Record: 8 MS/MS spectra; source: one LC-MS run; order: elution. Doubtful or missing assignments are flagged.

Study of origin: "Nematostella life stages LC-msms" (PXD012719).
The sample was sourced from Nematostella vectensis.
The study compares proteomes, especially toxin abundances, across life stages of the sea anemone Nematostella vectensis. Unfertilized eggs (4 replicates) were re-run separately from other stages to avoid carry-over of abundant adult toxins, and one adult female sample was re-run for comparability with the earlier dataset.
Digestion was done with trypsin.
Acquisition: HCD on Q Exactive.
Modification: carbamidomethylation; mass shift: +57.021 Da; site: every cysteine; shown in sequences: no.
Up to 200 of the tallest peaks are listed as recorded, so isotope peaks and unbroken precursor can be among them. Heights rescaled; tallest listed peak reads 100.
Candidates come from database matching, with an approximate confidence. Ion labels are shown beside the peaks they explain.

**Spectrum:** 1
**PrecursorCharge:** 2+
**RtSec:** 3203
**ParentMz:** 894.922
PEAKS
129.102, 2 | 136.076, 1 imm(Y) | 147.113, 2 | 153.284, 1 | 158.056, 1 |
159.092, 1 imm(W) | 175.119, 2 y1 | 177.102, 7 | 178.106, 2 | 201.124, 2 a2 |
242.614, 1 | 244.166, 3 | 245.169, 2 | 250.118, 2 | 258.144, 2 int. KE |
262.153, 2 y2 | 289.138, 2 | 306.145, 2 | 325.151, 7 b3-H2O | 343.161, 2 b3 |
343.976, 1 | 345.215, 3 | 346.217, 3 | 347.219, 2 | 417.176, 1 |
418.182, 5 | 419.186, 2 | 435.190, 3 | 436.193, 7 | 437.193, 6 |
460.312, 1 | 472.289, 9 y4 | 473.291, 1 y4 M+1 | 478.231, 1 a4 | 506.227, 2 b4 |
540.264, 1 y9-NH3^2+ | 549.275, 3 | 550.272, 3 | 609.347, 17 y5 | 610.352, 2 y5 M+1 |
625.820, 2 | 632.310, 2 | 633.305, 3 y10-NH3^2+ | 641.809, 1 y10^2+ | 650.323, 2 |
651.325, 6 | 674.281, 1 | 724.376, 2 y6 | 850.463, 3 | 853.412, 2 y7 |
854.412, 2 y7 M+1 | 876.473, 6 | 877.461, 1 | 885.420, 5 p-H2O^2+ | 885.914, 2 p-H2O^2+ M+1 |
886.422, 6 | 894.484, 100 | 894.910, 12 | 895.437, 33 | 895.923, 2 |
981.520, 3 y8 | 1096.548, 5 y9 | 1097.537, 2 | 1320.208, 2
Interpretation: EVNYWDKEDHPISR via the M+1 peak (firm)

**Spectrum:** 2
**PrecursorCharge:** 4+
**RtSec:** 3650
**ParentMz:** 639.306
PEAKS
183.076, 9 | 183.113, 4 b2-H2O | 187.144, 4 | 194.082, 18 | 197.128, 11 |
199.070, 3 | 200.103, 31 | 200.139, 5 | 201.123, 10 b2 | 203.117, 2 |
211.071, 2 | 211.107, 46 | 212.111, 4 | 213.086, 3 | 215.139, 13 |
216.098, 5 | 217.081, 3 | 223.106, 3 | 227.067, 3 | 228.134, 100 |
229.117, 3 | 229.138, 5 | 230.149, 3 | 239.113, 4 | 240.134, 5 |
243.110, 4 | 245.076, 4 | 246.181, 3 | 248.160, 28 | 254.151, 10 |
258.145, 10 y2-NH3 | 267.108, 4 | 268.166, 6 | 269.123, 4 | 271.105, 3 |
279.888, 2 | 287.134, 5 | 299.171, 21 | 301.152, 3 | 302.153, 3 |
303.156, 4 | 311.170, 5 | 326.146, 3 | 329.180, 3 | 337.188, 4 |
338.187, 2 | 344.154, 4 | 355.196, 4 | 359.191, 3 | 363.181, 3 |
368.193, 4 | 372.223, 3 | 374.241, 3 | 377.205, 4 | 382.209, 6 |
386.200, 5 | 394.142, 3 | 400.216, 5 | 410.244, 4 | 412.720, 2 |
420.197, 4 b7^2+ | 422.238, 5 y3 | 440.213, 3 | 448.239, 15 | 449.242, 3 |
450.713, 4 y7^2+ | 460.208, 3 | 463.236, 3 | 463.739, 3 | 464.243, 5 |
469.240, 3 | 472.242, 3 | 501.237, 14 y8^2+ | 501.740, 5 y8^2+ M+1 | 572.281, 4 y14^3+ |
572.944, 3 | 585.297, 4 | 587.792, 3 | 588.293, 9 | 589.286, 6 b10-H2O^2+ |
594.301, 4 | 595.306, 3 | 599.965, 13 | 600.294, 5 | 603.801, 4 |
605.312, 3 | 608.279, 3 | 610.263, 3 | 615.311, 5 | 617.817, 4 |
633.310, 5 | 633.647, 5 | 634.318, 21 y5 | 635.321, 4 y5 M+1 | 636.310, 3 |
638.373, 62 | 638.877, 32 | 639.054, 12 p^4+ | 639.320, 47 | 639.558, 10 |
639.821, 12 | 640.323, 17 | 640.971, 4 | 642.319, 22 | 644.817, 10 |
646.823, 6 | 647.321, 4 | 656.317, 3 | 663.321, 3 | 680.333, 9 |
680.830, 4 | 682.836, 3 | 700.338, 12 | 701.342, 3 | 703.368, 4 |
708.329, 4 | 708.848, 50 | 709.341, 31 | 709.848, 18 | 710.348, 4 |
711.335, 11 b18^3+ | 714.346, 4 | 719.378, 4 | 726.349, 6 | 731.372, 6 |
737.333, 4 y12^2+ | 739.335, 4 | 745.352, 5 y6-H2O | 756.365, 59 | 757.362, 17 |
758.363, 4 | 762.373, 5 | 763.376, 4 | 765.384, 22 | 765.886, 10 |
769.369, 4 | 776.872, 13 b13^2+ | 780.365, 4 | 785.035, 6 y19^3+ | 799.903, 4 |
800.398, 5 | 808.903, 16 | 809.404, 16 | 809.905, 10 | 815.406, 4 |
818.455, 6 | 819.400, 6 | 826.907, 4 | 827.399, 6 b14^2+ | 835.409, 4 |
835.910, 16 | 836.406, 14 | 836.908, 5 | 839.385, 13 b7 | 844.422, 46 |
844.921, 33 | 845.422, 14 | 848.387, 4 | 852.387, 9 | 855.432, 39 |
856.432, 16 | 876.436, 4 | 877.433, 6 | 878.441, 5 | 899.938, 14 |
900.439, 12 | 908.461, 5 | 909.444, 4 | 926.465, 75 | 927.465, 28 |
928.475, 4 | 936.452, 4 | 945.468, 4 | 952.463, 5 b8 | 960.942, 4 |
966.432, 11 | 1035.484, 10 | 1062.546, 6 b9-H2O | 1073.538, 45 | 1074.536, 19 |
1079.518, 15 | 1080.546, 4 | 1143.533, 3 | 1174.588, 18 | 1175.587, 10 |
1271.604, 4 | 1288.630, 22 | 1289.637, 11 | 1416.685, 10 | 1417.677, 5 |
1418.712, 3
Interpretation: SLKEHEDIKDEIDTHEPDFQK via the M+1 peak (good)

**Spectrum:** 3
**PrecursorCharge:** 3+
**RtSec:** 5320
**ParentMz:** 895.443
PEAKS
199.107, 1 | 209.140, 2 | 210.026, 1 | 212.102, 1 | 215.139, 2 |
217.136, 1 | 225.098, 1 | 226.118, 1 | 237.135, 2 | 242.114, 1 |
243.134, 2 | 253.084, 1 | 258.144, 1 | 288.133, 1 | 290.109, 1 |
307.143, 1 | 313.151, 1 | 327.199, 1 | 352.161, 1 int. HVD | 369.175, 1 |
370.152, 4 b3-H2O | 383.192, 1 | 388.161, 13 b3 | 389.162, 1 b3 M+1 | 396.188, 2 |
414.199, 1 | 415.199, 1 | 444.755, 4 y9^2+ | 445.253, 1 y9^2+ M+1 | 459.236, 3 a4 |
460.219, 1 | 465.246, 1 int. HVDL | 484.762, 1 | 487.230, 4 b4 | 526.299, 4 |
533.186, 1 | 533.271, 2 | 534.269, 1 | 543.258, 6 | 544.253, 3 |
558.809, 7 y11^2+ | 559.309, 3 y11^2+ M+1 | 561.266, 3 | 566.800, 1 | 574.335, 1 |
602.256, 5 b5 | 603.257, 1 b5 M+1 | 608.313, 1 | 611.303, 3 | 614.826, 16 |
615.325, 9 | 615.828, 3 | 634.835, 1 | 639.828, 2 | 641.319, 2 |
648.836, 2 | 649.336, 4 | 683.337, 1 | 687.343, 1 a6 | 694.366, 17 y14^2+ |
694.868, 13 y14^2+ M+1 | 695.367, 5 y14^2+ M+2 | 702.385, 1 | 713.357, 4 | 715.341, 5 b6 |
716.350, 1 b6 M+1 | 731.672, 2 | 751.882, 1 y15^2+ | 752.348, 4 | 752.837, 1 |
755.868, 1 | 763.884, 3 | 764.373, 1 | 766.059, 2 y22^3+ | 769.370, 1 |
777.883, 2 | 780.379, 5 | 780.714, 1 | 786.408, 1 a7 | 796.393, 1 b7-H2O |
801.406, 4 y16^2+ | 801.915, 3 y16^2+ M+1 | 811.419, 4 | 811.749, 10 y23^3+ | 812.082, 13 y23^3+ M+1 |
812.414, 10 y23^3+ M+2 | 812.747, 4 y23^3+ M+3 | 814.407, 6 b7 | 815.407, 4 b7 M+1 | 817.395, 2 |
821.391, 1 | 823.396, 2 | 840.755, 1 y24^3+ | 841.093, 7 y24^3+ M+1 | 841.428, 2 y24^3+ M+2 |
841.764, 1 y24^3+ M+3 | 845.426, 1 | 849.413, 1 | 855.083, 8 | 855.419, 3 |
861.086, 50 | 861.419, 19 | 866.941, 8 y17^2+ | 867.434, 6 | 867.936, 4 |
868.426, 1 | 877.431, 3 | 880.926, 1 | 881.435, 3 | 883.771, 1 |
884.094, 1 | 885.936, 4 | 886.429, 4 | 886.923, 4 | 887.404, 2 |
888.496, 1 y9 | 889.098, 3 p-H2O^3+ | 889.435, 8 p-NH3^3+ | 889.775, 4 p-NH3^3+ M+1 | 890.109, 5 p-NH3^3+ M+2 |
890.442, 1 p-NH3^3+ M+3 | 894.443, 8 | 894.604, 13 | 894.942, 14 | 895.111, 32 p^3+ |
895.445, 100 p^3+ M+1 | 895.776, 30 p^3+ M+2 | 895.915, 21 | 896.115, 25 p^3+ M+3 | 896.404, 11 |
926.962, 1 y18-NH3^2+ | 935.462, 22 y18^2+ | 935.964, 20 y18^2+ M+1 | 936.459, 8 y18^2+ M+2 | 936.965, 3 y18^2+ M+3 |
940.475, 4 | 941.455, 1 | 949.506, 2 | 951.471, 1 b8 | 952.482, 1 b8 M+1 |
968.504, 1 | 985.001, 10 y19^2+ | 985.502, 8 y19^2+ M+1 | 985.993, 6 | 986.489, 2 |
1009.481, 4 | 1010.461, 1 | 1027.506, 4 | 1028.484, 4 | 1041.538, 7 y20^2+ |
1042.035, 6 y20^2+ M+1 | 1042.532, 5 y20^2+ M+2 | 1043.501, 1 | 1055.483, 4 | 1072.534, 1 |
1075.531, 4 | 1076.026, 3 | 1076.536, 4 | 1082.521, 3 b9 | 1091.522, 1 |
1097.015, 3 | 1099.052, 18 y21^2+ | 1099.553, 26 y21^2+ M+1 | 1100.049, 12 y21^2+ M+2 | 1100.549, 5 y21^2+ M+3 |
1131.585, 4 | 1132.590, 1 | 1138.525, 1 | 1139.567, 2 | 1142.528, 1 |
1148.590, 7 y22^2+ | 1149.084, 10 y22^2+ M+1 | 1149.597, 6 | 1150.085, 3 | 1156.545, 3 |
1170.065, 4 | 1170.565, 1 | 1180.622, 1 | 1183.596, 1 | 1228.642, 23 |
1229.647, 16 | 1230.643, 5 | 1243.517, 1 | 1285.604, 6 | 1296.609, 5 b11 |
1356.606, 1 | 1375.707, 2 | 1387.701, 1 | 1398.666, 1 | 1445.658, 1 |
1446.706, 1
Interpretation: YSHVDLVHMVDGVDIDRGSVVAGSR via the M+1 peak (good)

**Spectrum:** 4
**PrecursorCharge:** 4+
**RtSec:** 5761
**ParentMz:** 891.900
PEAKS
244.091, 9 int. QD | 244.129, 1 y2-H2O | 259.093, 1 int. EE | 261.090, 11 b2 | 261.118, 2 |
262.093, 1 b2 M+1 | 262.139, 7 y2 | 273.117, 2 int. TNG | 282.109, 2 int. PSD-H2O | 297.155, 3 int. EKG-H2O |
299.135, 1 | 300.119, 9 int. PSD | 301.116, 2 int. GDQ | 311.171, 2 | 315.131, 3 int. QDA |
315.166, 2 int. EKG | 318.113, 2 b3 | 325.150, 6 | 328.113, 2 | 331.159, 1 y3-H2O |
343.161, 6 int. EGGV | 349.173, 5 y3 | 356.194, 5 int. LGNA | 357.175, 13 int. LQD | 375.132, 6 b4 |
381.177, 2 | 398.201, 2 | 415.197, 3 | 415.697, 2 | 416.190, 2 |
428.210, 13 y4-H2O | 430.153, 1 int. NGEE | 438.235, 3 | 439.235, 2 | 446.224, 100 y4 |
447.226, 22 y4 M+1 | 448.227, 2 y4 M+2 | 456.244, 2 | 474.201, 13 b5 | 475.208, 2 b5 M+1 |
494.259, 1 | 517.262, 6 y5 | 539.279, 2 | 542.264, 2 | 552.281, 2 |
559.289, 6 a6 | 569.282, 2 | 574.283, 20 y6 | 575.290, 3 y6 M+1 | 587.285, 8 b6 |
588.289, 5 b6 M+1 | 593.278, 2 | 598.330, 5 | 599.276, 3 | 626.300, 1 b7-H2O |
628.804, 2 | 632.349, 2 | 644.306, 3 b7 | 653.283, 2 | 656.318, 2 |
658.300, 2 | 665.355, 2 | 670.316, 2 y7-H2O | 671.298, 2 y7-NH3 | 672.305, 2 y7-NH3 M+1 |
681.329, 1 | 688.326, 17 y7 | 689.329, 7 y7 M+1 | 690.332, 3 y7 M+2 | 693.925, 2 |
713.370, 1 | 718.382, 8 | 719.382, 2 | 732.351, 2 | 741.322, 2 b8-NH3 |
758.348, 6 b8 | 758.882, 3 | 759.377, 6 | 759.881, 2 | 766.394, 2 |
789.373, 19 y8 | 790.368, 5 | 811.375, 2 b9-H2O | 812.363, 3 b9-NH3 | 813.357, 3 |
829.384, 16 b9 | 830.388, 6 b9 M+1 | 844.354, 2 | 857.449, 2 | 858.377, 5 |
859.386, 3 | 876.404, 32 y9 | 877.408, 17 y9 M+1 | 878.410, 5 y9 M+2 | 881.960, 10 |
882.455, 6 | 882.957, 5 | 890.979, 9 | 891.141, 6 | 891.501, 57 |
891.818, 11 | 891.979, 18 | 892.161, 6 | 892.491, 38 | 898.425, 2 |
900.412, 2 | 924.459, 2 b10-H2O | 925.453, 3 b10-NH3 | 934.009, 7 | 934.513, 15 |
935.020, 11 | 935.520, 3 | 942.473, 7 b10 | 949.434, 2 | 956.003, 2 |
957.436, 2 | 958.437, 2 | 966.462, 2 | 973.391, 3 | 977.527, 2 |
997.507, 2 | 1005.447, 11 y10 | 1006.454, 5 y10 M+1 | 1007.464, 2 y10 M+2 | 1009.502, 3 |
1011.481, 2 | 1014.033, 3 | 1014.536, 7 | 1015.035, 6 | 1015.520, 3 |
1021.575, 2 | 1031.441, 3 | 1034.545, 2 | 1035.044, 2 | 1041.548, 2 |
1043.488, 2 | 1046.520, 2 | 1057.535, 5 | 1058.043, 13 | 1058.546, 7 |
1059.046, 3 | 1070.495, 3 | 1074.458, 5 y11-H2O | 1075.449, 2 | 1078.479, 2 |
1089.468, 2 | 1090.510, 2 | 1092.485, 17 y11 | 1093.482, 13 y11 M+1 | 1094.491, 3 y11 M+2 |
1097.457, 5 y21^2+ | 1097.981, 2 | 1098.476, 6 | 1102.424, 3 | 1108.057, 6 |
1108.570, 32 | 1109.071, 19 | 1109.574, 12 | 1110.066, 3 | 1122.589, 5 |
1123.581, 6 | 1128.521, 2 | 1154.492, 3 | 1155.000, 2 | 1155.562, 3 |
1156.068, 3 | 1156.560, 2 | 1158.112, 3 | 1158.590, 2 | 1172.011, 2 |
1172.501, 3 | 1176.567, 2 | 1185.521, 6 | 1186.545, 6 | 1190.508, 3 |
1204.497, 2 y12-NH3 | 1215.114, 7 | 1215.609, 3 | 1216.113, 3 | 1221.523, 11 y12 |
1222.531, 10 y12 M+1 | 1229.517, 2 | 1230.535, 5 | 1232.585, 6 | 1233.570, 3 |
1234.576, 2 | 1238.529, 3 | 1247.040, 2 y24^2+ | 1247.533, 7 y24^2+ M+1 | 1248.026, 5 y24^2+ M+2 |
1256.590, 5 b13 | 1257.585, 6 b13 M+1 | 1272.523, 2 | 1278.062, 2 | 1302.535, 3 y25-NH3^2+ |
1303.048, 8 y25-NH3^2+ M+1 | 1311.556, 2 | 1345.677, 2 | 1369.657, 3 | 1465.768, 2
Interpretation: MEGGVLGNALQDAIDEKGDQNGEESESTNGAPSDK via the M+2 peak (good) or MEGGVLGNALQDAIDEKGDQN(+0.98)GEESESTNGAPSDK via the M+1 peak (speculative)
A deamidated peptide is hard to tell from a heavier isotope of the unmodified one.

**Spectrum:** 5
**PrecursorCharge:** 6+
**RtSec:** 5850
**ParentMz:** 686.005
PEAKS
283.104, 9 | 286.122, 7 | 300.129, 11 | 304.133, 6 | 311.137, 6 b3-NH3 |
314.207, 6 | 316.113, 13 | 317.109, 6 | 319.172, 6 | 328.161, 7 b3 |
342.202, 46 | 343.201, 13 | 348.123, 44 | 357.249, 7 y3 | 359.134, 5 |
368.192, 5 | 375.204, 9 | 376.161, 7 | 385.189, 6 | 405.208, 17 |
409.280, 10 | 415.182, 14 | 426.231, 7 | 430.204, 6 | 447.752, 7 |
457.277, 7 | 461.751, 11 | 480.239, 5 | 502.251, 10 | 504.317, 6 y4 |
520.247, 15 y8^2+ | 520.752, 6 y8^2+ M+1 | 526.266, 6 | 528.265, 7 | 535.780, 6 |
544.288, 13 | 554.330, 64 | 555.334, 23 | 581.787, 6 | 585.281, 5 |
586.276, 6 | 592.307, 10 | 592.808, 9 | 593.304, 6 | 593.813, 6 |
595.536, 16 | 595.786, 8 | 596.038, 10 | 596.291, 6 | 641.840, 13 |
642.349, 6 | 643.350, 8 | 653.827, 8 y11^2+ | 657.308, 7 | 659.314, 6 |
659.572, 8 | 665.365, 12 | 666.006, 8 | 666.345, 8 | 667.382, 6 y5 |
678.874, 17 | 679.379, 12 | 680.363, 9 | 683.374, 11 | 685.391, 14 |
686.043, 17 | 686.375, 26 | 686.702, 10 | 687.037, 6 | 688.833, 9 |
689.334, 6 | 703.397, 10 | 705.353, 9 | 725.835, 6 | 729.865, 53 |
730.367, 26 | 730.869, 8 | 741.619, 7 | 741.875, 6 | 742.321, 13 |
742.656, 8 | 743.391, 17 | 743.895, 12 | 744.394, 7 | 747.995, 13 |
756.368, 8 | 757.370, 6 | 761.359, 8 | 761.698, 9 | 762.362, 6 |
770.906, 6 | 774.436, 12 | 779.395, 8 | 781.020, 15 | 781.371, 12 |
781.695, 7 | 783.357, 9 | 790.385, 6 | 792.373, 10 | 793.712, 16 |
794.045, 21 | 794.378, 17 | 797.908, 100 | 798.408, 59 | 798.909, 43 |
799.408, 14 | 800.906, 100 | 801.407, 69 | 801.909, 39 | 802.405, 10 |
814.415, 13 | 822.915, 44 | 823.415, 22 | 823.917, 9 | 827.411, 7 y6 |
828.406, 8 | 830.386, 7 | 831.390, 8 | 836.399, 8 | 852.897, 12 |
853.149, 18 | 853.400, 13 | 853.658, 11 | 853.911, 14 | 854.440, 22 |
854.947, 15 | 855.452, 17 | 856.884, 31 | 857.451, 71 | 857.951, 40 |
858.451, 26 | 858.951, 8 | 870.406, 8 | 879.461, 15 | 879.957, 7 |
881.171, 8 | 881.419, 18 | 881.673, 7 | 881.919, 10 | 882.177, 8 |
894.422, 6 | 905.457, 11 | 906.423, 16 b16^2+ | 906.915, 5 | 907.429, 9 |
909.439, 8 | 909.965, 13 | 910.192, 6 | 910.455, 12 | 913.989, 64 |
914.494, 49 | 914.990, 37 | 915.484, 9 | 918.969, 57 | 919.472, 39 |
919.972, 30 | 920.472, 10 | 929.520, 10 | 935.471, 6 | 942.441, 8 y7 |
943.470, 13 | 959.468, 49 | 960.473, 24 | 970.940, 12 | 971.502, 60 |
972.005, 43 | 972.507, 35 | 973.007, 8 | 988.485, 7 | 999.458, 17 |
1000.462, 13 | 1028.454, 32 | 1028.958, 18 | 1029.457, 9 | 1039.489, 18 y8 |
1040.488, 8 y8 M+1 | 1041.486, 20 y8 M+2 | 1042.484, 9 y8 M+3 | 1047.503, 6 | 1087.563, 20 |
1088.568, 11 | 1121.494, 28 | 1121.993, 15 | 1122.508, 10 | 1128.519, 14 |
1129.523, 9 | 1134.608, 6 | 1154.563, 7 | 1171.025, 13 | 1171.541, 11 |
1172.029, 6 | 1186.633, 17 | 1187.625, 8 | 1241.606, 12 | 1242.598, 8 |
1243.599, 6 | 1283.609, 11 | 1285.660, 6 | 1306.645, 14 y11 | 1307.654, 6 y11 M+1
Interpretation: VNNFLLSDNMPKDEHGNKGFLCGSKPGLPDCYFLPK via the M+2 peak (tentative)

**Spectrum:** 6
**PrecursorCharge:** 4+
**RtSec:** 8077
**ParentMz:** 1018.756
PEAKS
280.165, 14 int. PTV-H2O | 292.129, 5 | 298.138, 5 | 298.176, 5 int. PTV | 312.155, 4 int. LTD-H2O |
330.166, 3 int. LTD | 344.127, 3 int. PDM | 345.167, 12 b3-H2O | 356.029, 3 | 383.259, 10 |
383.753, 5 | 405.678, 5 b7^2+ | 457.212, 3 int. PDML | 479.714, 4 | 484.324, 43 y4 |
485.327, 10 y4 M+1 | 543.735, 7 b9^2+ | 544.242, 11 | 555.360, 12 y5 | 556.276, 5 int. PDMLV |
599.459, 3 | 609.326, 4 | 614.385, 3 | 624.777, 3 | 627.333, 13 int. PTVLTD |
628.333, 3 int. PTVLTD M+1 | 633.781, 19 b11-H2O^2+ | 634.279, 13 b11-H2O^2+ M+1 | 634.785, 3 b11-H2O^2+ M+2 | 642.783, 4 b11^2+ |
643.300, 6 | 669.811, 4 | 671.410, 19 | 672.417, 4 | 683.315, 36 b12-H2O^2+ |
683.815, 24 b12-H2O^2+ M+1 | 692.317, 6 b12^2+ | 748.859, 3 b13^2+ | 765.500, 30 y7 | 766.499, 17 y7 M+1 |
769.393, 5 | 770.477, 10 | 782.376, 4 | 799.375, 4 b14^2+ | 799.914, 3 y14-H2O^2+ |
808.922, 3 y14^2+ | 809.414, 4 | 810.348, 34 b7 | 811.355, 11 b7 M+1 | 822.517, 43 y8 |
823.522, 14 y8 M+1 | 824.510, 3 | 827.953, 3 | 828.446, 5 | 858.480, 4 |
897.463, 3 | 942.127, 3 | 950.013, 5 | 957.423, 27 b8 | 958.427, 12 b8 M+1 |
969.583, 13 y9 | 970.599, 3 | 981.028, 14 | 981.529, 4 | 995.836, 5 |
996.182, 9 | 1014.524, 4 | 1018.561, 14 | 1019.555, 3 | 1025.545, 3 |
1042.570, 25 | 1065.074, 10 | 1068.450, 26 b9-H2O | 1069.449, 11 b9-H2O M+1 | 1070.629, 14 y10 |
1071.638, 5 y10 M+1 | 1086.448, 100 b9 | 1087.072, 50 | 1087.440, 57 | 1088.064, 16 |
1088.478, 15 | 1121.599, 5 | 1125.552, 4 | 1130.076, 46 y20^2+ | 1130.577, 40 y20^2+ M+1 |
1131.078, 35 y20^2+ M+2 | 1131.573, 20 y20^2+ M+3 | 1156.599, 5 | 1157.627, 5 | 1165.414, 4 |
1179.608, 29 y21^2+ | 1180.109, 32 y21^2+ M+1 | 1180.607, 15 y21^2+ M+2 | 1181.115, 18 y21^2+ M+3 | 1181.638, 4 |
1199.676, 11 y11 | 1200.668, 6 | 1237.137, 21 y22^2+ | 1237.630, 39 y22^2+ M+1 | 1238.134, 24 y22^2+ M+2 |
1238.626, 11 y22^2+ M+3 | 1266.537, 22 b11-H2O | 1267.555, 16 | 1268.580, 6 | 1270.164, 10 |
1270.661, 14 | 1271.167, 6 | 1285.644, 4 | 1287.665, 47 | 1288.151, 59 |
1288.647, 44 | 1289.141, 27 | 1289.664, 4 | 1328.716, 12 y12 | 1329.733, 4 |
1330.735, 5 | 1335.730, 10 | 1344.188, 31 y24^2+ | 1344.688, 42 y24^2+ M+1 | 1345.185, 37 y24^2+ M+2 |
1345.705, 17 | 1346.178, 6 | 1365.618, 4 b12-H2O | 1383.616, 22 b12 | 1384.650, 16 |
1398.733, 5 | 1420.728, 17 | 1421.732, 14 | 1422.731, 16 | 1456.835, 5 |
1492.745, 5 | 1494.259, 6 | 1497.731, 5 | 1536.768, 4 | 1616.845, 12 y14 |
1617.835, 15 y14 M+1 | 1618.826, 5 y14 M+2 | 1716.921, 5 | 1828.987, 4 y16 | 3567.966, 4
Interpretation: HPQGENFFEPTVLTDVSPDMLVCKEETFGPLAPLVR via the M+2 peak (firm)

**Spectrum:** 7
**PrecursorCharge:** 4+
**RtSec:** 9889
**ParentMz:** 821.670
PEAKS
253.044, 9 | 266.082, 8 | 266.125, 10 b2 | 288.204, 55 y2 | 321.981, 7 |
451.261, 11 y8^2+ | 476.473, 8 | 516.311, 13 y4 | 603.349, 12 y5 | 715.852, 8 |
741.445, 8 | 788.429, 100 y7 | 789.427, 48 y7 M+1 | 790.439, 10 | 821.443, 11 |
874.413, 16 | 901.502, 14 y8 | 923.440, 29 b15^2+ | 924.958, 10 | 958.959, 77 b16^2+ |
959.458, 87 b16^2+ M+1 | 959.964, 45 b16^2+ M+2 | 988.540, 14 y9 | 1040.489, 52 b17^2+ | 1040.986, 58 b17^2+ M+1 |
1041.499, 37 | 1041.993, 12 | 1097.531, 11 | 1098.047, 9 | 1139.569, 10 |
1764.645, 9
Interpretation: HQSYYVDVVELFHEVAYLTSLGQSLDLR via the M+2 peak (good)

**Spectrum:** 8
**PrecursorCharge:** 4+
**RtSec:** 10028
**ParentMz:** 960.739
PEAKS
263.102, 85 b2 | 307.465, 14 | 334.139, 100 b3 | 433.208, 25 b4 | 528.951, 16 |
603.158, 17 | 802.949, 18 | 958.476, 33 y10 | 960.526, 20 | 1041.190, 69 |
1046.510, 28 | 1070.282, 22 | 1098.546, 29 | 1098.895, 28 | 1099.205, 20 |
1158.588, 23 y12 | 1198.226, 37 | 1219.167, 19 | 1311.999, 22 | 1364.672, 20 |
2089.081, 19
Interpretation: DFAVIPPLTCGTFKDYLVEVDLWLSGGGTASIMHK via the M+2 peak (tentative)